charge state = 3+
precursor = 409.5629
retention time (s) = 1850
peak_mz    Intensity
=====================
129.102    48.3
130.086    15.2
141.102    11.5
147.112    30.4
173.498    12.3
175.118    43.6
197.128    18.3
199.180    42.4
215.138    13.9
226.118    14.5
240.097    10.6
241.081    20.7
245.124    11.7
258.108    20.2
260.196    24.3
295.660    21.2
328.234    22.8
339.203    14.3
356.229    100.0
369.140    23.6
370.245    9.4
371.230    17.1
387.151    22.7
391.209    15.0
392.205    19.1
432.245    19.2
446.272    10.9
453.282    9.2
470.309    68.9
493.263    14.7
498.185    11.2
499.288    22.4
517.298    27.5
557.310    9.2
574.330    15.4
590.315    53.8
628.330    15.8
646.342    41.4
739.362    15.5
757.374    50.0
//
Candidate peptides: {"KLGGPQEEQIK": "99%"}
Modifications: none
Theoretical neutral mass: 1225.6667 Da
Precursor error: +0.2 ppm
Bond coverage: 6 of 10
From protein: Transaldolase (Taldo1, Q93092)
Location: 71-81
Organism: Mus musculus
Matched peaks: 356.23 b4, 757.37 y6-NH3, 129.10 y1-H2O, 646.34 y5, 147.11 y1, 517.30 y4, 260.20 y2, 369.14 internal QEE-H2O, 328.23 a4, 387.15 internal QEE, 499.29 y4-H2O, 371.23 y3-NH3, 628.33 y5-H2O, 130.09 y1-NH3, 339.20 b4-NH3, 141.10 b3-H2O++, 370.25 y3-H2O, 453.28 b5

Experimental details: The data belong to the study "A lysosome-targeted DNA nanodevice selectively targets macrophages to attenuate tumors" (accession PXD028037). Sample from Mus musculus. Cells lysed in 4% sodium deoxycholate, reduced with DTT, alkylated with iodoacetamide, trypsin digested overnight, SDC removed by TFA precipitation, desalted on Oasis HLB µElution plate; LC-MS/MS on Orbitrap Fusion Lumos. Digested with trypsin. Instrument: Orbitrap Fusion Lumos (fragmentation by HCD).